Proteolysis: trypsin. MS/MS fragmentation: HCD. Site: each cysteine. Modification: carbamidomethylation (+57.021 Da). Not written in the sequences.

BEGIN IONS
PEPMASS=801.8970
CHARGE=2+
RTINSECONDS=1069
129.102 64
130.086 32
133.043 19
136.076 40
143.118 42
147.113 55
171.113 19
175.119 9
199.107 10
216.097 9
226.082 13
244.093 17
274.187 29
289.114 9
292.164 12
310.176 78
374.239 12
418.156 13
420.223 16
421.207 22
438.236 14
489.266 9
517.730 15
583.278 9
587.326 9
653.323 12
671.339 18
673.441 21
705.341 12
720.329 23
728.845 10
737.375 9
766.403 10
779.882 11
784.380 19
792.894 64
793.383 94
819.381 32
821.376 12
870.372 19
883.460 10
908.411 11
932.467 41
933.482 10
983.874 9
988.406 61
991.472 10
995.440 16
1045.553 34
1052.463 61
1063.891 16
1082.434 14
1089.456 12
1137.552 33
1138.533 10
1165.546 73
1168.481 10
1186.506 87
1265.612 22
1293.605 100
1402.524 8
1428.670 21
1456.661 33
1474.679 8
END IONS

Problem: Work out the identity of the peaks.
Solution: 129.102 -> y1-H2O, 130.086 -> y1-NH3, 136.076 -> imm. Y, 143.118 -> int(GL-CO), 147.113 -> y1, 171.113 -> int(GL), 292.164 -> y2-H2O, 310.176 -> y2, 420.223 -> y3-H2O, 421.207 -> y3-NH3, 438.236 -> y3, 517.730 -> b10-H2O^2, 583.278 -> b11^2, 720.329 -> b6, 728.845 -> b13^2, 792.894 -> precursor-H2O^2, 793.383 -> precursor-NH3^2, 821.376 -> b7, 883.460 -> y8, 908.411 -> b8, 995.440 -> b9, 1052.463 -> b10, 1137.552 -> a11, 1165.546 -> b11, 1265.612 -> a12, 1293.605 -> b12, 1428.670 -> y13-H2O, 1456.661 -> b13

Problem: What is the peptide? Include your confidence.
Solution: REGFTETSSGLQYK - good, 90%